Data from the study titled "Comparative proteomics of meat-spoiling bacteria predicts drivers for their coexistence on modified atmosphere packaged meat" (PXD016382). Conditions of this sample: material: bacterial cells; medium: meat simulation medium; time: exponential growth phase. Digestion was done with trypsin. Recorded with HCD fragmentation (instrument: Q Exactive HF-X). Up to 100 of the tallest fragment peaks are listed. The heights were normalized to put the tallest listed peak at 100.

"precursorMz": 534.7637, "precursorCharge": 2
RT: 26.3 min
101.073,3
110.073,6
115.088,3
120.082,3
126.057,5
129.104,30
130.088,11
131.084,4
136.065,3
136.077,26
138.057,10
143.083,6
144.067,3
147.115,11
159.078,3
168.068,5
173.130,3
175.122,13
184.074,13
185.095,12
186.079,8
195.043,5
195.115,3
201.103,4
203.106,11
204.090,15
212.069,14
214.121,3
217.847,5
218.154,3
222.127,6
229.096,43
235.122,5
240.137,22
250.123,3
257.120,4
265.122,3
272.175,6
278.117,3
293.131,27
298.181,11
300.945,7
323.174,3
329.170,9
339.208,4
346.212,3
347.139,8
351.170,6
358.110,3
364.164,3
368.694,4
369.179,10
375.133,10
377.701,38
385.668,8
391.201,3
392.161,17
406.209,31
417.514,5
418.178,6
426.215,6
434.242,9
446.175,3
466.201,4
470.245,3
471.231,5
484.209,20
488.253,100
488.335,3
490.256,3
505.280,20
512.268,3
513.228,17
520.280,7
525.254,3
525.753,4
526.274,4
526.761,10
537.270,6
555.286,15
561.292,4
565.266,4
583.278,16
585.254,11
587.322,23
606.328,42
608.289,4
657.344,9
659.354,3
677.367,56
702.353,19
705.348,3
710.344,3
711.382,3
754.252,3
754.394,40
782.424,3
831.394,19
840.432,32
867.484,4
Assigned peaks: 136.077 is immonium Y, 175.122 is y1, 201.103 is a2, 212.069 is b2-NH3, 229.096 is b2, 364.164 is a3, 375.133 is b3-NH3, 392.161 is b3, 406.209 is y4, 446.175 is b4-NH3, 488.253 is y5-NH3, 505.280 is y5, 525.753 is precursor-H2O²⁺, 606.328 is y6, 659.354 is y7-H2O, 677.367 is y7, 840.432 is y8
Assignment: NNYATVGSSR (confident, 99%)
Modifications: none; Calculated mass: 1067.4996 Da; Explained intensity: 38%; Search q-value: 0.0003; Observed mass: 1067.513 Da; Order not fixed by the main ion series: G7-S9